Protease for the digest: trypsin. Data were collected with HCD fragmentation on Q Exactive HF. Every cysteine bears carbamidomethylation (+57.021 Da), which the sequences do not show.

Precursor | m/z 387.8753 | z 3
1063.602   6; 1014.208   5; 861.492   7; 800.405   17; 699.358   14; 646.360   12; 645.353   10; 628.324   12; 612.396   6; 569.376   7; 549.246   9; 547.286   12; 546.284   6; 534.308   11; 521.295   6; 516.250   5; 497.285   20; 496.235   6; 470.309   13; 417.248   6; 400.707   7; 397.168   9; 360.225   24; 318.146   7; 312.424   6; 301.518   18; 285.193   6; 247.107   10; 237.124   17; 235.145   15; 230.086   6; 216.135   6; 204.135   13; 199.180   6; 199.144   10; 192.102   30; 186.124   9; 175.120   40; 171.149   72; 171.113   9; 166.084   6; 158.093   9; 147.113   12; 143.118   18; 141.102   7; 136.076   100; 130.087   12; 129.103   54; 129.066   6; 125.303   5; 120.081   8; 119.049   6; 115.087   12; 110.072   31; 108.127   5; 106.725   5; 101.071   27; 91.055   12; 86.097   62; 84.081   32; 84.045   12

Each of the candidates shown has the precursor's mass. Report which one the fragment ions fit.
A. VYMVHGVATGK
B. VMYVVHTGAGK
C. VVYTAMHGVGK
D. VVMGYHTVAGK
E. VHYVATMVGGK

Answer: C
Match counts for b and y ions: 2 for A, 2 for B, 9 for C, 3 for D and 3 for E.

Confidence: confident
Matched peaks:
- 84.08: immonium K-NH3
- 110.07: immonium H
- 129.10: y1-H2O
- 130.09: y1-NH3
- 136.08: immonium Y
- 147.11: y1
- 171.15: a2
- 186.12: y2-H2O
- 199.14: b2
- 204.14: y2
- 285.19: y3-H2O
- 360.23: y4
- 397.17: int AMHG
- 400.71: y8^2
- 497.29: y5
- 628.32: y6
- 699.36: y7
- 800.41: y8